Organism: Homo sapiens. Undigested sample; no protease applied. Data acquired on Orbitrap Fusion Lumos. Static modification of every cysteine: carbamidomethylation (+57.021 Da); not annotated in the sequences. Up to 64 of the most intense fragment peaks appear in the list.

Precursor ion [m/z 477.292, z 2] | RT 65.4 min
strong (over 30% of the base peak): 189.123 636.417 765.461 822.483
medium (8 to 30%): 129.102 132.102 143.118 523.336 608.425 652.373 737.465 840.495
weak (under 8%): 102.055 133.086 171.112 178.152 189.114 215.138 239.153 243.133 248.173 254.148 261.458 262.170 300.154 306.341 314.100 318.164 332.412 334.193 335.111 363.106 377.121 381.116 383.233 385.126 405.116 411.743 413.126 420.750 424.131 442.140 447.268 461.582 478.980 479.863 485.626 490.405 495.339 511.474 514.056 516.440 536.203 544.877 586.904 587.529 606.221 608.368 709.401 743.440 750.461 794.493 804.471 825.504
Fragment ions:
mz,ion
132.102,y1 +L
189.123,y2 +G
318.164,y3 +E
743.440,y7
840.495,y8 +P
420.750,y8^2+
523.336,b5
262.170,b5^2+
636.417,b6 +L
765.461,b7 +E
383.233,b7^2+
822.483,b8 +G
411.743,b8^2+
171.112,y2-H2O
300.154,y3-H2O
804.471,b8-H2O
495.339,a5
608.425,a6
737.465,a7
794.493,a8
215.138,LE-CO internal
243.133,LE internal
652.373,PRGVLE internal
102.055,immonium E
Likeliest peptide: LPRGVLEGL
Reliability: 99%
Modified residues: none | Formula: C43H76N12O12 | Calculated mass: 952.5706 Da | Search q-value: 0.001 | Species: Homo sapiens | Order not shown by the fragments: R3-V5